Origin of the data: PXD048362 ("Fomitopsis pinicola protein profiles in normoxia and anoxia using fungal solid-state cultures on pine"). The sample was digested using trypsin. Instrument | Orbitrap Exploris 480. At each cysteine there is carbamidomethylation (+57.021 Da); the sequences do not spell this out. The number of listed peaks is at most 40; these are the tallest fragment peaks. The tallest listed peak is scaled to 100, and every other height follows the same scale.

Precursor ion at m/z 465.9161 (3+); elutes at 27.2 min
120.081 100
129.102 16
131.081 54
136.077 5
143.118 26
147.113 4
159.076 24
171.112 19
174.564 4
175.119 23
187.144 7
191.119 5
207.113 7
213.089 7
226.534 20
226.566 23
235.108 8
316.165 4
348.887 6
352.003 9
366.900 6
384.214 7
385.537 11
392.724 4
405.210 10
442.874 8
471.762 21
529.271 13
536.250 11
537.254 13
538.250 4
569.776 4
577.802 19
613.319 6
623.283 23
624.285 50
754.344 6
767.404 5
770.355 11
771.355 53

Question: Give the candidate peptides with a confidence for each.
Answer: {"GLAPDASPENLRR": "99%"}

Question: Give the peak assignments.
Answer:
* 143.118 = a2
* 171.112 = b2
* 175.119 = y1
* 384.214 = y6-NH3++
* 385.537 = y10+++
* 392.724 = y6++
* 471.762 = y8++
* 529.271 = y9++
* 577.802 = y10++
* 613.319 = y11++